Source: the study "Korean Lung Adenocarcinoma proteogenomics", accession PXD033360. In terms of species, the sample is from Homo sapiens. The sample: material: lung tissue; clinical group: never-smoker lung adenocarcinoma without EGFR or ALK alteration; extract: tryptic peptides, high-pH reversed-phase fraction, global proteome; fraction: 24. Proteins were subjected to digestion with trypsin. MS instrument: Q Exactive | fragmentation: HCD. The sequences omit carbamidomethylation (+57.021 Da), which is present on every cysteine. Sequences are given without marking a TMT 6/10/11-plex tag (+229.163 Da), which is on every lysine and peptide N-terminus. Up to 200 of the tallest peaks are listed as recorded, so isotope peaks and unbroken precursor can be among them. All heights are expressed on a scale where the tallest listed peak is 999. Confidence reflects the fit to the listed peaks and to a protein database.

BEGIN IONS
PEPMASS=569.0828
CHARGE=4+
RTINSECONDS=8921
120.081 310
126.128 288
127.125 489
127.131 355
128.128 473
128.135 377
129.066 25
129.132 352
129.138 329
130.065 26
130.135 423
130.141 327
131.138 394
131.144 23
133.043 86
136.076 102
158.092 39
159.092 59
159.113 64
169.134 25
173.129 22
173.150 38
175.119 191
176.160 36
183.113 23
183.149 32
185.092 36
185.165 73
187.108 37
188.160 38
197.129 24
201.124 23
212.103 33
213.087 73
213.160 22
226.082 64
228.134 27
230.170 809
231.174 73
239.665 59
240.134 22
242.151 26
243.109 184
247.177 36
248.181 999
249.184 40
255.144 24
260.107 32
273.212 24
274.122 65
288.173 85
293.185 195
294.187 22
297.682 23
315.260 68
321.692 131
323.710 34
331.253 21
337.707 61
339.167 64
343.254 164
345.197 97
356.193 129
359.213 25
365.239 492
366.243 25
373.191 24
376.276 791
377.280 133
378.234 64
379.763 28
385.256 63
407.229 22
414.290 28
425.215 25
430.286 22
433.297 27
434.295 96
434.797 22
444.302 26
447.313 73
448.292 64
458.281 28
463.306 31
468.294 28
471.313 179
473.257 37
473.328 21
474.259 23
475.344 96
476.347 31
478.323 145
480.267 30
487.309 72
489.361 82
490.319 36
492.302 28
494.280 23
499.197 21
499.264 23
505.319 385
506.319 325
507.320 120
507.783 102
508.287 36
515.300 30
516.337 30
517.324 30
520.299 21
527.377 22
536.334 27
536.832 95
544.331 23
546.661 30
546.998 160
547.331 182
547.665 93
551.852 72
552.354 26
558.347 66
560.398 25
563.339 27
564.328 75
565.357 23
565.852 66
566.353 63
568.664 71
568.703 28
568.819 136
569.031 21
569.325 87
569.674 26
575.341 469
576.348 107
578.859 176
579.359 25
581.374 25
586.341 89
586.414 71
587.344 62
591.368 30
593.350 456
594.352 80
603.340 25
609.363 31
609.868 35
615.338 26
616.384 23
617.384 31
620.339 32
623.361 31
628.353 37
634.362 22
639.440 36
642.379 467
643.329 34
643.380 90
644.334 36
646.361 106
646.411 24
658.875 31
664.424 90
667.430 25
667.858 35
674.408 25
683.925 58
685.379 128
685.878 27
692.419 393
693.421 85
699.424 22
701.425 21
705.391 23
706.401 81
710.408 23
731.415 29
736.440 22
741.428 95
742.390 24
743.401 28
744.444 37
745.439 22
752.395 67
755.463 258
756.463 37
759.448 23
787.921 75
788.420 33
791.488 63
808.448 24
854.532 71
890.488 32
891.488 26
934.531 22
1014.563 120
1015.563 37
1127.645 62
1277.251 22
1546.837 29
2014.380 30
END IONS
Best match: YLSVVLNQLCVLHEK
Conf.: good
Chemical formula: C98[13C]8H175N23[15N]2O27S
Precursor mass error: +0.1 ppm
Bonds covered: 12 of 14
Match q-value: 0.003
From protein: Albumin (ALB, P02768)
Species: Homo sapiens
Specificity: one end was not made by the enzyme
Interpreted peaks: [(376.28, "y1+"), (505.32, "y2+"), (642.38, "y3+"), (321.69, "y3++"), (755.46, "y4+"), (378.23, "y4++"), (854.53, "y5+"), (1014.56, "y6+"), (507.78, "y6++"), (1127.65, "y7+"), (564.33, "y7++"), (628.35, "y8++"), (685.38, "y9++"), (593.35, "b3+"), (692.42, "b4+"), (791.49, "b5+"), (487.31, "y2-H2O+"), (575.34, "b3-H2O+"), (674.41, "b4-H2O+"), (365.24, "a1+"), (478.32, "a2+"), (565.36, "a3+"), (664.42, "a4+"), (159.11, "SV-CO internal"), (173.13, "LS-CO internal"), (183.11, "LS-H2O internal"), (185.17, "VL-CO internal"), (187.11, "SV internal"), (201.12, "LS internal"), (213.16, "VL internal"), (228.13, "LN internal"), (242.15, "QL internal"), (243.11, "NQ internal"), (260.11, "CV internal"), (274.12, "LC internal"), (356.19, "LNQ internal"), (373.19, "LCV internal"), (133.04, "Imm-C(cam)"), (136.08, "Imm-Y"), (230.17, "cleaved tag"), (126.13, "reporter"), (127.13, "reporter"), (127.13, "reporter"), (128.13, "reporter"), (128.14, "reporter"), (129.13, "reporter"), (129.14, "reporter"), (130.14, "reporter"), (130.14, "reporter"), (131.14, "reporter"), (131.14, "reporter"), (231.17, "cleaved tag isotope"), (366.24, "a1+ isotope"), (377.28, "y1+ isotope"), (508.29, "y6++ isotope"), (576.35, "b3-H2O+ isotope"), (594.35, "b3+ isotope"), (643.38, "y3+ isotope"), (685.88, "y9++ isotope"), (693.42, "b4+ isotope"), (756.46, "y4+ isotope"), (1015.56, "y6+ isotope")]